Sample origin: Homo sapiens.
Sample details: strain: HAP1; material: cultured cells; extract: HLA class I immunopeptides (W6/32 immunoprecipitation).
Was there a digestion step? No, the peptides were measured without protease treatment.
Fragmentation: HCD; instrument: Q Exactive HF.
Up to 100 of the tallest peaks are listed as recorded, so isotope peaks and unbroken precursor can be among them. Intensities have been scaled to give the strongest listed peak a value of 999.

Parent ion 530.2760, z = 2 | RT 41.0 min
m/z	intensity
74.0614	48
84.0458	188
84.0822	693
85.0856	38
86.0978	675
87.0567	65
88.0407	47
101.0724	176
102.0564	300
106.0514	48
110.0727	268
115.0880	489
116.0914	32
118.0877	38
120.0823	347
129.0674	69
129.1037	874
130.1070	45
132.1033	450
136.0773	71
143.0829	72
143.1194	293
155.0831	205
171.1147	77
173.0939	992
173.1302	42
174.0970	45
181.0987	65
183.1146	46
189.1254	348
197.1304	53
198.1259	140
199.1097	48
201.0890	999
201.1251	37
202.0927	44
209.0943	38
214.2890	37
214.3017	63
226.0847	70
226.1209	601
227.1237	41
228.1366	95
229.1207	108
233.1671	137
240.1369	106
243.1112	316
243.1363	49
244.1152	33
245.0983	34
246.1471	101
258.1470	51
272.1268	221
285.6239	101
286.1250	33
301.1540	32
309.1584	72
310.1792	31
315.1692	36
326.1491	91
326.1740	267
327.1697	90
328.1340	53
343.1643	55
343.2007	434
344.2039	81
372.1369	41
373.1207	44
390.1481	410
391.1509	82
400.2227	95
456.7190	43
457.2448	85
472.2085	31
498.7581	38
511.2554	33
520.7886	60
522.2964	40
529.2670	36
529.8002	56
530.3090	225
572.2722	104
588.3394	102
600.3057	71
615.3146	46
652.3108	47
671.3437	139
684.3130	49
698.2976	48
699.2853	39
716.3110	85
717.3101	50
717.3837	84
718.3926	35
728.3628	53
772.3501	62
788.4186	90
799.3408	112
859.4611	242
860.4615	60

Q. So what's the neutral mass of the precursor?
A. By the relation M = (m/z − 1.00728) × 2, M is 1058.537 Da.

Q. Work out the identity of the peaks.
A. 132.1033 y1, 189.1254 y2, 588.3394 y6, 717.3837 y7, 788.4186 y8, 859.4611 y9, 201.0890 b2, 272.1268 b3, 343.1643 b4, 472.2085 b5, 600.3057 b6, 772.3501 b8, 171.1147 y2-H2O, 173.0939 a2, 315.1692 a4, 301.1540 internal-KGD, 400.2227 internal-AAEK, 84.0458 imm. E-H2O, 84.0822 imm. K-NH3, 86.0978 imm. L/I, 88.0407 imm. D, 102.0564 imm. E, 85.0856 imm. K-NH3 M+1, 174.0970 a2 M+1, 202.0927 b2 M+1, 718.3926 y7 M+1, 860.4615 y9 M+1

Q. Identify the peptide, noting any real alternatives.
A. AEAAEKGDVGL - secure, 99%